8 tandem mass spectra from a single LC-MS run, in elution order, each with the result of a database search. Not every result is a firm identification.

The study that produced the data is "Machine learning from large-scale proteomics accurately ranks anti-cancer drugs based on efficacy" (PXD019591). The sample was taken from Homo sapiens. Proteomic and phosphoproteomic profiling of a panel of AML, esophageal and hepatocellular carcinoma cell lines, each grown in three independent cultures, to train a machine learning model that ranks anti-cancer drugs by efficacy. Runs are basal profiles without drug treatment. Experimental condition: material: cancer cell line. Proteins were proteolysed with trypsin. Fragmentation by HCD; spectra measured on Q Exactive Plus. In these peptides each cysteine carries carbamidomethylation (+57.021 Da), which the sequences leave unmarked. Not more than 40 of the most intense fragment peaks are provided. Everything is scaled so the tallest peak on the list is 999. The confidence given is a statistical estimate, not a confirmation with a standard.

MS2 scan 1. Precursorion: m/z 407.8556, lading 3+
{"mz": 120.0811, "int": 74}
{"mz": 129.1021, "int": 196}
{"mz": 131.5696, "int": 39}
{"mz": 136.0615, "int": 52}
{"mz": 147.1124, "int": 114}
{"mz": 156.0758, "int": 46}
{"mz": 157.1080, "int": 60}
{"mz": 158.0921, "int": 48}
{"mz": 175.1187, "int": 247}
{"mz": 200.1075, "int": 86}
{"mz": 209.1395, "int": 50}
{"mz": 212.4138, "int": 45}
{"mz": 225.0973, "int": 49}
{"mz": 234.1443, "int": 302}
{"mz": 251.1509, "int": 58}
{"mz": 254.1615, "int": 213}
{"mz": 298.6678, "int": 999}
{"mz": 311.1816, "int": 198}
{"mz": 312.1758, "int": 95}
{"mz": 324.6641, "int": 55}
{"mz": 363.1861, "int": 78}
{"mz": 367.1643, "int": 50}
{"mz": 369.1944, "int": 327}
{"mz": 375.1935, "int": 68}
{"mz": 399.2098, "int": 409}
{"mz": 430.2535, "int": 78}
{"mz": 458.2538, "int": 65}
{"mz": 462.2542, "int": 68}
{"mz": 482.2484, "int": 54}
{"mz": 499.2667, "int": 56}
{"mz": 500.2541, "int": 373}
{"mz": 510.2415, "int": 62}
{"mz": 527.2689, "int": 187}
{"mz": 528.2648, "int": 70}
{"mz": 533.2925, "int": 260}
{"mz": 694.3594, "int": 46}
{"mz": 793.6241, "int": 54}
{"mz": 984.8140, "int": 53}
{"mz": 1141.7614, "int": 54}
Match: RPGFS(+79.97)PTSHR [fairly high]
Monoisotopic mass: 1220.5452 Da
Matched intensity: 44%
Organism: Homo sapiens
Measured neutral mass: 1220.545 Da
Order not shown by the fragments: R1-P2, S5-P6
Explained peaks:
- Imm-F, 120.0811
- y1-H2O, 157.1080
- y1-NH3, 158.0921
- y1, 175.1187
- y3^2, 200.1075
- int(SH), 225.0973
- b2, 254.1615
- b3, 311.1816
- y2, 312.1758
- b7-H3PO4^2, 363.1861
- precursor-H3PO4^3, 375.1935
- y3, 399.2098
- a4, 430.2535
- b4, 458.2538
- y4-H2O, 482.2484
- y4, 500.2541
- b5-H3PO4, 527.2689

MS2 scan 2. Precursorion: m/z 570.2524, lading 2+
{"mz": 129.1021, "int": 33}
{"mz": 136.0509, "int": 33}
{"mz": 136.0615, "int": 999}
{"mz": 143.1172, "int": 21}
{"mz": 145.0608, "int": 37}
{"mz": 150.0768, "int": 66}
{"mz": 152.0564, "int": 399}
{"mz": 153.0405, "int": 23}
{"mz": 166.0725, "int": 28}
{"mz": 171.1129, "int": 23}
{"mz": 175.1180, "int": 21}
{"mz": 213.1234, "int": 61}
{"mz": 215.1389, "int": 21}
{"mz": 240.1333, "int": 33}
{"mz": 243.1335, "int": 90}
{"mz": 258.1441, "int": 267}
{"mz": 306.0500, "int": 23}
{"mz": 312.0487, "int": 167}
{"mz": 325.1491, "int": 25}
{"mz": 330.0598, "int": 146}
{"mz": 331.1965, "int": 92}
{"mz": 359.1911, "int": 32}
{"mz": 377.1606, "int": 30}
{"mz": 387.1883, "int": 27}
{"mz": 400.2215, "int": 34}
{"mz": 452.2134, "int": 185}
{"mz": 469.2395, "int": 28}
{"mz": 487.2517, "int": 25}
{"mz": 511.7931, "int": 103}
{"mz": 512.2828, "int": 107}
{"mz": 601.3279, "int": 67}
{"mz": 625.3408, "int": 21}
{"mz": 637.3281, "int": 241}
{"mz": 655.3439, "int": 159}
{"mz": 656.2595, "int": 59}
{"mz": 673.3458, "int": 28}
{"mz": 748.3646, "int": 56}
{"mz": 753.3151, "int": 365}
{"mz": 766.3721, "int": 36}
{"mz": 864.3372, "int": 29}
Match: SGLEPASS(+79.97)PSK [fairly high]; alternatively SGLEPAS(+79.97)SPSK [very low]
Monoisotopic mass: 1138.4907 Da
Matched intensity: 29%
Organism: Homo sapiens
Measured neutral mass: 1138.490 Da
Order not shown by the fragments: S1-G2, A6-S8, P9-K11
Explained peaks (first sequence):
- y1-H2O, 129.1021
- b2, 145.0608
- b3-H2O, 240.1333
- b3, 258.1441
- y3, 331.1965
- a4, 359.1911
- y7^2, 377.1606
- b4, 387.1883
- y4-H3PO4, 400.2215
- y5-H3PO4, 487.2517
- y7-H3PO4, 655.3439
- y6, 656.2595
- y7, 753.3151
- y8-H2O, 864.3372

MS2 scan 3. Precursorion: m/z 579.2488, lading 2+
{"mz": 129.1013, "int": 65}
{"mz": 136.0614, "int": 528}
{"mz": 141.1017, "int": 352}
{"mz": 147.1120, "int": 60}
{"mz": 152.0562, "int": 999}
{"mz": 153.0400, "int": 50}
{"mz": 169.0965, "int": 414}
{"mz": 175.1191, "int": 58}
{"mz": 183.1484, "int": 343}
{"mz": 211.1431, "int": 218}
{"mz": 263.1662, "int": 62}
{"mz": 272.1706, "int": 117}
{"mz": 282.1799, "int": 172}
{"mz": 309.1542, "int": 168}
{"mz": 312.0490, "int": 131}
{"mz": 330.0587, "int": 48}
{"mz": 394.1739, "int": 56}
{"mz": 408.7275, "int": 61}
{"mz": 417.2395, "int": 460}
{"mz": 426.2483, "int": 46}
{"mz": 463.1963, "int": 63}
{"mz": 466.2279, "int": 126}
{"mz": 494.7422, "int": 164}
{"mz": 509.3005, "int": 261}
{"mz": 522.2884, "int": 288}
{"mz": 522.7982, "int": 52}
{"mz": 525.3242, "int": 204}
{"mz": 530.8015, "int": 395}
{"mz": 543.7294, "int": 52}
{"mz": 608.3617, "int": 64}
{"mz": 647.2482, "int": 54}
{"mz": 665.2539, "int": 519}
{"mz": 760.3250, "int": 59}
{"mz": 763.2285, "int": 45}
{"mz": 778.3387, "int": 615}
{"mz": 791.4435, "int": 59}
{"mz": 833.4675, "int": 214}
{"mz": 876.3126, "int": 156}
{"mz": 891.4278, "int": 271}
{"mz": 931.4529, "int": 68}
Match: APILSDS(+79.97)SCK [medium]; alternatively APILS(+79.97)DSSCK [very low]; alternatively APILSDSS(+79.97)CK [very low]
Organism: Bos taurus
Measured neutral mass: 1156.483 Da
Explained peaks (first sequence):
- y1-H2O, 129.1013
- a2, 141.1017
- y1, 147.1120
- b2, 169.0965
- b3, 282.1799
- y3, 394.1739
- y4-H3PO4, 463.1963
- y9-H3PO4^2, 494.7422
- y9^2, 543.7294
- y6-H3PO4, 665.2539
- y6, 763.2285
- y7-H3PO4, 778.3387
- y7, 876.3126
- y8-H3PO4, 891.4278

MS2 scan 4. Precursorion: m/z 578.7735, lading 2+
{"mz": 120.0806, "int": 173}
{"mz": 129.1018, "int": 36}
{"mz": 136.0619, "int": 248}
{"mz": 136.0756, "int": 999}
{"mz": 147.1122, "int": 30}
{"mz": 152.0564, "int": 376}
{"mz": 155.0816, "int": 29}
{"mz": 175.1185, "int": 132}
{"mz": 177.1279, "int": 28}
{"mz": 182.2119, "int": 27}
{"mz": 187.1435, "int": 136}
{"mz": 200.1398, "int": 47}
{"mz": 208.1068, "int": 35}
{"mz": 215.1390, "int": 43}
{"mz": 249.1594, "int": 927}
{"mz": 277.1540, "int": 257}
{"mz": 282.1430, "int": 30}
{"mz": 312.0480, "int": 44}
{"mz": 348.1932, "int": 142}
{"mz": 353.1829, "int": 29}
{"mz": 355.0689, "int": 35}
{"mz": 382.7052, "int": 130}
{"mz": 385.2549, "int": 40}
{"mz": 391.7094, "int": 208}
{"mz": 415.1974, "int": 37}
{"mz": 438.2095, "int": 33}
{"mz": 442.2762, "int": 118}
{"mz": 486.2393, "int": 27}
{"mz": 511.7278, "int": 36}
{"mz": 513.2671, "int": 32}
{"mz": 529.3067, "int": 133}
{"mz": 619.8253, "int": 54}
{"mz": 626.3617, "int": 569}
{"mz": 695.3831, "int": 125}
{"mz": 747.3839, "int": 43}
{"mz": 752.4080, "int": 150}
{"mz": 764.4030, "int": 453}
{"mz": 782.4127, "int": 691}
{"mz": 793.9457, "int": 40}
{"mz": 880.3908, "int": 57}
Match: YLSS(+79.97)PSGPLR [high]
Monoisotopic mass: 1155.5325 Da
Matched intensity: 65%
Organism: Homo sapiens
Measured neutral mass: 1155.532 Da
Order not shown by the fragments: Y1-L2, S3-S4, P8-L9
Explained peaks:
- Imm-Y, 136.0756
- int(GP), 155.0816
- y1, 175.1185
- a2, 249.1594
- b2, 277.1540
- y7-H3PO4^2, 348.1932
- y3, 385.2549
- y8-H3PO4^2, 391.7094
- y4, 442.2762
- y5, 529.3067
- y6, 626.3617
- y7-H3PO4, 695.3831
- y8-H3PO4, 782.4127
- y8, 880.3908

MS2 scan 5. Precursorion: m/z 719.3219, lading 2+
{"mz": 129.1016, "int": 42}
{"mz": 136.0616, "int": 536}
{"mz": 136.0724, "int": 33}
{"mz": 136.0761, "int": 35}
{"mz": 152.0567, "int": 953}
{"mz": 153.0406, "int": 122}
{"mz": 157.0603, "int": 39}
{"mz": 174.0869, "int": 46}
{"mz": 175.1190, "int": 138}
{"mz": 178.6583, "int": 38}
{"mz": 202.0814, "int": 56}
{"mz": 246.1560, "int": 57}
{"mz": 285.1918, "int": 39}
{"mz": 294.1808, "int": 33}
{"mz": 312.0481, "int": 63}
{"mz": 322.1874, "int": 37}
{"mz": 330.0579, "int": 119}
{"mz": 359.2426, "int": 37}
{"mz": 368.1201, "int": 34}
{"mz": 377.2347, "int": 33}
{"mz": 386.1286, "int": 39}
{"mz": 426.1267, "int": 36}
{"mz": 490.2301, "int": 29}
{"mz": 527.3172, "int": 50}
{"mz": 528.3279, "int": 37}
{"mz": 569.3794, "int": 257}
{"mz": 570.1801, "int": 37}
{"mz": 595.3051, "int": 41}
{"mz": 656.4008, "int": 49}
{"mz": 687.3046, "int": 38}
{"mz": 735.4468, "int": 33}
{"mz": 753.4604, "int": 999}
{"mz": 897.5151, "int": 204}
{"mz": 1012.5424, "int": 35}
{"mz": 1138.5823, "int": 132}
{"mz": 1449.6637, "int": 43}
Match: NSGS(+79.97)DGSPSPLLAR [high]
Monoisotopic mass: 1436.6297 Da
Matched intensity: 45%
Organism: Homo sapiens
Measured neutral mass: 1436.629 Da
Order not shown by the fragments: N1-S2, G3-S4, G6-S7, P8-S9, P10-L11
Explained peaks:
- a2, 174.0869
- y1, 175.1190
- b2, 202.0814
- y2, 246.1560
- y3, 359.2426
- y7^2, 377.2347
- y5, 569.3794
- y7-H2O, 735.4468
- y7, 753.4604
- y9, 897.5151
- y10, 1012.5424
- y12-H3PO4, 1138.5823

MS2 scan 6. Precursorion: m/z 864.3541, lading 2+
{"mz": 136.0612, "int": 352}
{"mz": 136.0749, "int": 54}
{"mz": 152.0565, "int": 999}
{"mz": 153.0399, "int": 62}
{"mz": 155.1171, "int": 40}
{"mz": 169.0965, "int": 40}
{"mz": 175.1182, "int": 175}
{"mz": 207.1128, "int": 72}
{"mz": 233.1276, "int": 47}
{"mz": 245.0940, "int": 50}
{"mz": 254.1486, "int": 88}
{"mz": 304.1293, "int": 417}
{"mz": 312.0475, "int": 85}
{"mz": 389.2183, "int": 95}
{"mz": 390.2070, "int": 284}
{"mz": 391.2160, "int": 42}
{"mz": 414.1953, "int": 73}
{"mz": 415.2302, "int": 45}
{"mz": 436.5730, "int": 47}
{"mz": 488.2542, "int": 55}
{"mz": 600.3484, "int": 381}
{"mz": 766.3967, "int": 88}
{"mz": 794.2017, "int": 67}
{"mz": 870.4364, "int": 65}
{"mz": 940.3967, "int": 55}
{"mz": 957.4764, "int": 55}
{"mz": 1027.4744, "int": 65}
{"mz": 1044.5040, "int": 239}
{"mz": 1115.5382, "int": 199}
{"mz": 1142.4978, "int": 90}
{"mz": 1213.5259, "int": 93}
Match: S(+79.97)FSLASSSNS(+79.97)PISQR [low]; alternatively SFS(+79.97)LASSSNS(+79.97)PISQR [very low]; alternatively S(+79.97)FSLASSS(+79.97)NSPISQR [very low]; alternatively SFS(+79.97)LASSS(+79.97)NSPISQR [very low]
Organism: Homo sapiens
Measured neutral mass: 1726.694 Da
Explained peaks (first sequence):
- y1, 175.1182
- b3-H3PO4, 304.1293
- y3, 390.2070
- b5-H3PO4, 488.2542
- y5, 600.3484
- y8-H3PO4, 870.4364
- y9-H3PO4, 957.4764
- y10-H3PO4, 1044.5040
- y11-H3PO4, 1115.5382
- y10, 1142.4978
- y11, 1213.5259

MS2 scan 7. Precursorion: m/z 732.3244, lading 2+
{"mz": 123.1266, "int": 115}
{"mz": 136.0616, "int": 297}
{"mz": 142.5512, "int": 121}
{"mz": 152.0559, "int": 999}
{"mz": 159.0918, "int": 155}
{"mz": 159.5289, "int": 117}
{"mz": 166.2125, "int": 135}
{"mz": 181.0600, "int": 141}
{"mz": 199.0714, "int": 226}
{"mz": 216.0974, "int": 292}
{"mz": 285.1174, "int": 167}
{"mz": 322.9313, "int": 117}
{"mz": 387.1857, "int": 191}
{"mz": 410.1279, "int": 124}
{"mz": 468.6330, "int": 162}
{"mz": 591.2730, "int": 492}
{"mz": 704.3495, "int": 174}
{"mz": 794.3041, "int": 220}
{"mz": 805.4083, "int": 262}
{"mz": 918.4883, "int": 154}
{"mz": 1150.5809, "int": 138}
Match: SQS(+79.97)YLTLWEEK [high]
Monoisotopic mass: 1462.6381 Da
Matched intensity: 47%
Organism: Homo sapiens
Measured neutral mass: 1462.634 Da
Order not shown by the fragments: S1-Q2, S3-Y4, W8-K11
Explained peaks:
- Imm-W, 159.0918
- b2-NH3, 199.0714
- b2, 216.0974
- b3-H3PO4, 285.1174
- y3-H2O, 387.1857
- y4, 591.2730
- y5, 704.3495
- y6, 805.4083
- y7, 918.4883
- y9-H3PO4, 1150.5809

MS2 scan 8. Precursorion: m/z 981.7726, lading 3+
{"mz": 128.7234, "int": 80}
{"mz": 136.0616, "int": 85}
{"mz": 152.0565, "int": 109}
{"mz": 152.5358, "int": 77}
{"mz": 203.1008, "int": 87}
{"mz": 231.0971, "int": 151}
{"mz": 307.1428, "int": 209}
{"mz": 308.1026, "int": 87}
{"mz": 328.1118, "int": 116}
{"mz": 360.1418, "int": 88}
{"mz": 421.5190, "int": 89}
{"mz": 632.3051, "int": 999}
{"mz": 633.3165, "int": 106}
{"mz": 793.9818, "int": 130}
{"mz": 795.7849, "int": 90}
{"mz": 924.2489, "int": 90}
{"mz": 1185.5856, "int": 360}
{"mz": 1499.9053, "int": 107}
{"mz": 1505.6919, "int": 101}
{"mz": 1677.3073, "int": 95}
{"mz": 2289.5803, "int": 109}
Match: TEESEPLPSCPGS(+79.97)PPLPDDLLPLDCK [low]; alternatively TEESEPLPS(+79.97)CPGSPPLPDDLLPLDCK [very low]; alternatively TEES(+79.97)EPLPSCPGSPPLPDDLLPLDCK [very low]
Measured neutral mass: 2942.296 Da
Explained peaks (first sequence):
- a2, 203.1008
- b2, 231.0971
- y2, 307.1428
- int(PDD), 328.1118
- b3, 360.1418
- y5, 632.3051
- y10, 1185.5856